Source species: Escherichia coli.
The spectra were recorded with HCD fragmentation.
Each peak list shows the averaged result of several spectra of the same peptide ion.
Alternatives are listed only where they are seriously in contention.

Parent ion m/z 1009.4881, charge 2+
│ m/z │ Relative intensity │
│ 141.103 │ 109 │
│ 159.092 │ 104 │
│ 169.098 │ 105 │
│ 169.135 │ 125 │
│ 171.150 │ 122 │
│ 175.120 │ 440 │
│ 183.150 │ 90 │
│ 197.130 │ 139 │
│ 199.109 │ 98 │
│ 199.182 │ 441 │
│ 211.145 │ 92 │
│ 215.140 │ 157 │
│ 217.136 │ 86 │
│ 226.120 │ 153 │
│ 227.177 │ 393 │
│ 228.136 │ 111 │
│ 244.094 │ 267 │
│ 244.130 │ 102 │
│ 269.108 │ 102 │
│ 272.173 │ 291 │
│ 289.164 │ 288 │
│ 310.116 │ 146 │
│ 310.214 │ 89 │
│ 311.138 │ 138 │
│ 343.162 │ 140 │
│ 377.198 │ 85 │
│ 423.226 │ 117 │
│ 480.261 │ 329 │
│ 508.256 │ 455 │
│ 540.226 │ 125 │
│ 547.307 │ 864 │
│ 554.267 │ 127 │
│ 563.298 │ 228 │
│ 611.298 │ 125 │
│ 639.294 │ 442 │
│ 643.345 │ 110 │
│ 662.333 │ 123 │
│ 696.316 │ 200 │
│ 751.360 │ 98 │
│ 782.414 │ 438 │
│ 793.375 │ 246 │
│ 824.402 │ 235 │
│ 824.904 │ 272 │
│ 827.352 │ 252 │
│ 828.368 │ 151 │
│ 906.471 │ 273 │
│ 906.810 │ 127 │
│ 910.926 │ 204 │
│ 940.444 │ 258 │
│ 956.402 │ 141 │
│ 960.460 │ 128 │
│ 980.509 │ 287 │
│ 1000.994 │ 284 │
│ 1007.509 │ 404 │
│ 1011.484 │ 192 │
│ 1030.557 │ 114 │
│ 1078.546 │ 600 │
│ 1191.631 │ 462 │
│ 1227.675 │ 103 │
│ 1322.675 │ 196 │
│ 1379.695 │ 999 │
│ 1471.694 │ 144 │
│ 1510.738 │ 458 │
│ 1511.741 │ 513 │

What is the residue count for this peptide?
Residues: 19.

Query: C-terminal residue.
Residue: arginine (R).

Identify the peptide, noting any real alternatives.
- VVGDHMGMLATIMN[Deamidated]GLAMR - 99%

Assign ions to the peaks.
a2 171.150
y1 175.120
int TI-H2O 197.130
int TI 215.140
int HM 269.108
int GDH 310.116
y3 377.198
a5 480.261
b5 508.256
y5 547.307
a6 611.298
b6 639.294
y6 662.333
b7 696.316
y7 793.375
y15^2 824.402
y15^2 13C 824.904
b8 827.352
b8 13C 828.368
b9 940.444
y9 1007.509
b10 1011.484
y10 1078.546
y11 1191.631
y12 1322.675
y13 1379.695
b14 1471.694
y14 1510.738
y14 13C 1511.741